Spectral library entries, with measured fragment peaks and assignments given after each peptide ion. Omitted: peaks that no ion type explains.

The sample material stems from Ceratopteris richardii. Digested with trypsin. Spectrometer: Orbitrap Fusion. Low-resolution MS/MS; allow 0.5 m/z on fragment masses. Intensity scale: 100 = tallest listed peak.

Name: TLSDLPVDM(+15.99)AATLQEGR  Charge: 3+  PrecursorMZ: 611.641
m=187.16;h=11 "a2"
m=214.98;h=12 "b2"
m=361.01;h=15 "y3"
m=489.11;h=44 "y4"
m=490.14;h=17 "y4 isotope"
m=502.17;h=9 "a5"
m=512.10;h=17 "b5-H2O"
m=530.21;h=59 "b5 or b10(2+)"
m=565.64;h=43 "b11(2+)"
m=602.28;h=54 "y5"
m=652.29;h=61 "y12(2+)"
m=663.73;h=36 "b13-H2O(2+)"
m=703.21;h=38 "y6"
m=704.13;h=20 "y6 isotope"
m=726.16;h=14 "b7"
m=774.27;h=14 "y7"
m=800.97;h=100 "y15-H2O(2+) or b15(2+)"
m=809.89;h=86 "y15(2+)"
m=1130.16;h=8 "b11"
Probability correct: 99%

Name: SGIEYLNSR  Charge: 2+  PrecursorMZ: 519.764
m=258.01;h=19 "b3"
m=262.00;h=12 "y2"
m=369.11;h=68 "b4-H2O"
m=370.11;h=16 "b4-H2O isotope"
m=376.08;h=39 "y3"
m=377.03;h=7 "y3 isotope"
m=387.06;h=31 "b4"
m=447.71;h=38 "y7(2+)"
m=489.14;h=58 "y4"
m=490.18;h=13 "y4 isotope"
m=532.15;h=7 "b5-H2O"
m=550.08;h=24 "b5"
m=645.25;h=9 "b6-H2O"
m=652.16;h=100 "y5"
m=653.17;h=35 "y5 isotope"
m=663.13;h=23 "b6"
m=664.22;h=8 "b6 isotope"
m=781.15;h=96 "y6"
m=782.18;h=47 "y6 isotope"
Probability correct: 99%

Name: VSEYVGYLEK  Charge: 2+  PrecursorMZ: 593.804
m=355.12;h=79 "y6(2+)"
m=389.23;h=16 "y3"
m=479.11;h=33 "b4"
m=560.26;h=17 "b5-H2O"
m=578.22;h=51 "b5"
m=579.26;h=17 "b5 isotope"
m=584.96;h=100 "parent-H2O(2+)"
m=609.33;h=90 "y5"
m=610.30;h=23 "y5 isotope"
m=617.34;h=11 "b6-H2O"
m=635.28;h=12 "b6"
m=708.36;h=82 "y6"
m=709.38;h=16 "y6 isotope"
m=798.33;h=13 "b7"
m=871.31;h=58 "y7"
m=872.41;h=31 "y7 isotope"
m=911.43;h=32 "b8"
m=1000.42;h=79 "y8"
m=1001.44;h=42 "y8 isotope"
m=1087.50;h=24 "y9"
m=1088.51;h=21 "y9 isotope"
Probability correct: 99%

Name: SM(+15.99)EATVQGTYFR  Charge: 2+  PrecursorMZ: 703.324
m=363.83;h=12 "b3"
m=434.93;h=18 "b4"
m=484.98;h=24 "y3"
m=518.12;h=9 "b5-H2O"
m=586.26;h=10 "y4 or y10(2+)"
m=635.25;h=14 "b6"
m=643.07;h=46 "y5"
m=644.19;h=17 "y5 isotope"
m=693.84;h=100 "parent-H2O(2+)"
m=763.27;h=33 "b7"
m=771.17;h=68 "y6"
m=772.16;h=29 "y6 isotope"
m=870.23;h=34 "y7"
m=921.13;h=11 "b9"
m=971.17;h=42 "y8"
m=972.23;h=20 "y8 isotope"
m=1042.51;h=21 "y9"
m=1171.19;h=22 "y10"
m=1172.25;h=20 "y10 isotope"
Probability correct: 99%